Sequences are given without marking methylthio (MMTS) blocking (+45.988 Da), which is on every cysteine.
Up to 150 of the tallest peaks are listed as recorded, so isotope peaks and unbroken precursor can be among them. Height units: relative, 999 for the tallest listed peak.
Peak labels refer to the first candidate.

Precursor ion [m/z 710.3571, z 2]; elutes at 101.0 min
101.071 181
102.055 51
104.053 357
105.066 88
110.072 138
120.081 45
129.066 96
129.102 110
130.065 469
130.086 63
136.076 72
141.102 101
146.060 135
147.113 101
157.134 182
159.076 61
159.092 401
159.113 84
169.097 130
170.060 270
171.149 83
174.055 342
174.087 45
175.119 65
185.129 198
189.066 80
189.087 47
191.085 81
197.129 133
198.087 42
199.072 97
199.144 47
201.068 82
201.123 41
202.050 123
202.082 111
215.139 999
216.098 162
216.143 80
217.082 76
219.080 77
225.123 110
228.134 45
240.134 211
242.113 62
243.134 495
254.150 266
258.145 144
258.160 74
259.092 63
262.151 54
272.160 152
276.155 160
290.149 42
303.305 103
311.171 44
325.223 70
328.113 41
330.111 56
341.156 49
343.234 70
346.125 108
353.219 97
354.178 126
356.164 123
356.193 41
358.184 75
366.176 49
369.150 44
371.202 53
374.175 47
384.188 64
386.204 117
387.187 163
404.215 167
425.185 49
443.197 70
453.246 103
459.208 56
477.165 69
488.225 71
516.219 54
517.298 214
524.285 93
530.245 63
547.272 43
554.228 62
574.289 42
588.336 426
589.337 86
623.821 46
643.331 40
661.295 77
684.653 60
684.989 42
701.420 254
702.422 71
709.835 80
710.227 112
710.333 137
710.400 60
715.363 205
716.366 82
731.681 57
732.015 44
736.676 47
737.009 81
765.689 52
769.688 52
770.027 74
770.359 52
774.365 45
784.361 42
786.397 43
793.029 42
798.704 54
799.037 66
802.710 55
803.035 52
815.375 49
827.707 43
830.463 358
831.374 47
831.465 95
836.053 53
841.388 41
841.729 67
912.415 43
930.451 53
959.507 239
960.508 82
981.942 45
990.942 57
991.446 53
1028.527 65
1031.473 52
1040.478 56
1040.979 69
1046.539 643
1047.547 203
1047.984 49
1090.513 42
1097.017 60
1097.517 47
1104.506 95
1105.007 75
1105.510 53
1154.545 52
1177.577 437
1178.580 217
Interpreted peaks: 147.113 y1+; 276.155 y2+; 404.215 y3+; 517.298 y4+; 588.336 y5+; 701.420 y6+; 830.463 y7+; 959.507 y8+; 1046.539 y9+; 1177.577 y10+; 243.134 b2+; 374.175 b3+; 129.102 y1-H2O+; 130.086 y1-NH3+; 258.145 y2-H2O+; 386.204 y3-H2O+; 387.187 y3-NH3+; 1028.527 y9-H2O+; 225.123 b2-H2O+; 356.164 b3-H2O+; 443.197 b4-H2O+; 102.055 a1+; 215.139 a2+; 157.134 internal IA-CO; 185.129 internal IA; 189.087 internal SE-CO; 191.085 internal MS-CO; 199.072 internal SE-H2O; 201.068 internal MS-H2O; 217.082 internal SE; 219.080 internal MS; 259.092 internal EE; 328.113 internal SEE-H2O; 346.125 internal SEE; 459.208 internal SEEI; 477.165 internal MSEE; 101.071 imm. Q; 104.053 imm. M; 216.143 a2+ 13C; 589.337 y5+ 13C; 702.422 y6+ 13C; 831.465 y7+ 13C; 960.508 y8+ 13C; 1047.547 y9+ 13C; 1178.580 y10+ 13C
Likeliest peptide: EIMSEEIALQEK
Posterior probability: 99%
Close rivals: -
Modifications: none
Theoretical neutral mass: 1418.6963 Da
Matched intensity: 48%
Backbone bonds with an ion: 10 of 11
Protein match: NEDD4-binding protein 2-like 2 (N4bp2, F8VQG7)
Position in protein: 1404-1415
Neutral mass: 1418.700 Da
Residues whose order the peaks leave open: E1-I2

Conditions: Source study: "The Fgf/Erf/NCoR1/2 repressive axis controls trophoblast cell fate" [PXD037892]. Sample species: Mus musculus. Protein cleavage by trypsin. Ion dissociation was performed by HCD.